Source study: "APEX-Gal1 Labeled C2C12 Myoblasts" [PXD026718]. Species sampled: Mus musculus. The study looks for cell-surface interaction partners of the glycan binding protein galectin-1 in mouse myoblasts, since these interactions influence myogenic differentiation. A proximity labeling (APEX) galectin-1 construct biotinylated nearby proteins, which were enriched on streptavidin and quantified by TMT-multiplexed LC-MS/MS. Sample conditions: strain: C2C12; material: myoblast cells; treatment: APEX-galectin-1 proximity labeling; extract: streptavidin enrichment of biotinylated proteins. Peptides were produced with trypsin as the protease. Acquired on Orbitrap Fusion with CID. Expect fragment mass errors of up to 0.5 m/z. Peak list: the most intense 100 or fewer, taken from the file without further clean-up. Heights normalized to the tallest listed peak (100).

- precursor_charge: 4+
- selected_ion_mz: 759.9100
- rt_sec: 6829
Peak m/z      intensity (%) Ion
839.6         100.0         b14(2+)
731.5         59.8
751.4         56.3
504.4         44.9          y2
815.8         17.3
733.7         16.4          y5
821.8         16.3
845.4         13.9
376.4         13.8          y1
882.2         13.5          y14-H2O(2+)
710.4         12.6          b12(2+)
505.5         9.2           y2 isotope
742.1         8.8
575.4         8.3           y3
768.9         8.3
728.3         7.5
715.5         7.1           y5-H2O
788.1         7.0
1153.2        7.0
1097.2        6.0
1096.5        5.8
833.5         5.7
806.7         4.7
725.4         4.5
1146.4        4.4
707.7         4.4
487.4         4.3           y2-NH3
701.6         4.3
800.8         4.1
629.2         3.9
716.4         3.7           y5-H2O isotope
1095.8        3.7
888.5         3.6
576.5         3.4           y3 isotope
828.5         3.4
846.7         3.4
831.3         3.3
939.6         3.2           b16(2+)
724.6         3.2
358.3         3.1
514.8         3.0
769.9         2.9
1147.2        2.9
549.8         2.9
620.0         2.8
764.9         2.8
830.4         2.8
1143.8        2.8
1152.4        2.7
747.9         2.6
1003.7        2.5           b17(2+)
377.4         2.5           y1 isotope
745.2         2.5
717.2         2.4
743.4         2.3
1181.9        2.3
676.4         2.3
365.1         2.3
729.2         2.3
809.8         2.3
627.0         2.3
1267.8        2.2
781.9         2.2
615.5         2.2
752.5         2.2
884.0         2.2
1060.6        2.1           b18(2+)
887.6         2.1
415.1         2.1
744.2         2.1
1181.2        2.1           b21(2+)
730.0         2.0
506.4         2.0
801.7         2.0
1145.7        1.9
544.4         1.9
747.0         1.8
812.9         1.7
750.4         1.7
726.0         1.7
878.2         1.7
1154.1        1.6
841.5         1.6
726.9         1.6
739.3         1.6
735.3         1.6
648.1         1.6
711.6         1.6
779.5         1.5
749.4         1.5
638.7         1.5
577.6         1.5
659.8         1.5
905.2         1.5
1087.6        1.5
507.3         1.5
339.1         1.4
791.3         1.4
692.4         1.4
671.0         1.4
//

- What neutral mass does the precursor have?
  First m/z − 1.00728, then × 4: 3035.611 Da.

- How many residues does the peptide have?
  Number of residues: 25.

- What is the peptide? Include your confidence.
    IASVK[TMT6plex]PSDAGTYVC[Carbamidomethyl]QAQNALGTAQK[TMT6plex], 0.99

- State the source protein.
  Basement membrane-specific heparan sulfate proteoglycan core protein (Hspg2, Q05793), residues 2493 to 2517.

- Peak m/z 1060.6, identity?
  You are looking at b18(2+) at m/z 1060.6, which corresponds to the first 18 residues (IASVKPSDAGTYVCQAQN), charge 2+.